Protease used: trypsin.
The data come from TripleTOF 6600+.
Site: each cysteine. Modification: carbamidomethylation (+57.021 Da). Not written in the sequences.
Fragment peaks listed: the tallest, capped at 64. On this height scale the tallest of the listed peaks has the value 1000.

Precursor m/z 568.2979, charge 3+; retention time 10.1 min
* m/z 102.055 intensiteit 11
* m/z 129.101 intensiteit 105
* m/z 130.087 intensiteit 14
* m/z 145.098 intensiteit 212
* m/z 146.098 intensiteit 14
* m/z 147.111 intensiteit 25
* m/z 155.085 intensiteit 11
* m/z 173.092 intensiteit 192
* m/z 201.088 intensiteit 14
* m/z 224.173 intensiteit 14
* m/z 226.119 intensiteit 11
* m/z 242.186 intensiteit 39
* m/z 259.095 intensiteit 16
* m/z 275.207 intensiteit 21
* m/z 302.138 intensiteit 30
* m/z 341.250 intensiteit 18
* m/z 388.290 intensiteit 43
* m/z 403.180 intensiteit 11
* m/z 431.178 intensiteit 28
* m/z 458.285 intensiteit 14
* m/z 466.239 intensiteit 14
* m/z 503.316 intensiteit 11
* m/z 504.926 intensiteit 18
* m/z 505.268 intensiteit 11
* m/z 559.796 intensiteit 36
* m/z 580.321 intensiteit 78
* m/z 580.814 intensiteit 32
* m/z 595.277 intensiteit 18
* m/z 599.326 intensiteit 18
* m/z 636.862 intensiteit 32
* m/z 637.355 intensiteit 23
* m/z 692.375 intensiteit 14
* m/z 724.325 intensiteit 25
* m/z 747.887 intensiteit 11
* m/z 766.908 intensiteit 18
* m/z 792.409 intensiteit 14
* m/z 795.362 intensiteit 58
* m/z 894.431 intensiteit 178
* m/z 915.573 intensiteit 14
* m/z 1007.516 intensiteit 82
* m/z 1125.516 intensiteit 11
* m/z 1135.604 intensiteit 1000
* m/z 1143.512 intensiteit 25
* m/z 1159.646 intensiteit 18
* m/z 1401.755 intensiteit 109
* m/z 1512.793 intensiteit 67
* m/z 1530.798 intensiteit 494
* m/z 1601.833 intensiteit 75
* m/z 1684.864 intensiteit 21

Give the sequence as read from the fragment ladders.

A neutral mass of 1701.872 Da follows from the precursor at m/z 568.2979 with charge 3+.

y series, read from the C-terminus, starting from water plus a proton (19.018):
y1 147.111: +128.093 = K
y2 275.207: +128.096 = K
y3 388.290: +113.083 = L/I
y4 503.316: +115.026 = D
y(n) 915.573: +412.257 = a gap of unknown composition
y(n) 1159.646: +244.073 = a gap that fits D + E, or M(+15.99) + P (order open)
y(n) 1401.755: +242.109 = a gap that fits E + L/I, or N + Q (order open)
y(n) 1530.798: +129.043 = E
y(n) 1601.833: +71.035 = A
What remains between the final y ion and the whole peptide (MH+)? 101.05 = T

The b ladder begins at 1.007 (a proton) and is read from the N-terminus:
b2 173.092: +172.085 = a gap that fits A + T (order open)
b3 302.138: +129.046 = E
b4 431.178: +129.040 = E

The complement of y 1159.646 lies 113.06 from b 431.178: L/I

The steps fix TAEEL(244.073 Da)(412.257 Da)DLKK, where a mass stands for residues that they leave open. Mass does not tell L from I, so L stands for either.

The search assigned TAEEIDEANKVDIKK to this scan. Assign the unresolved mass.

DE weighs 244.070, for the gap of 244.073.
ANKV weighs 412.243, for the gap of 412.257.
Total: 1701.878 Da calculated, 1701.872 Da from the precursor.

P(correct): 99%
Annotated peaks: imm. E at 102.055, y1-H2O at 129.101, y1-NH3 at 130.087, a2 at 145.098, y1 at 147.111, b2 at 173.092, internal AE at 201.088, internal IK at 242.186, y2 at 275.207, b3 at 302.138, y3 at 388.290, a4 at 403.180, b4 at 431.178, y8^2 at 458.285, y4 at 503.316, y10^2 at 580.321, y11^2 at 636.862, y12-H2O^2 at 692.375, y14-H2O^2 at 792.409, y8 at 915.573, y10 at 1159.646, y12 at 1401.755, y13-H2O at 1512.793, y13 at 1530.798, y14 at 1601.833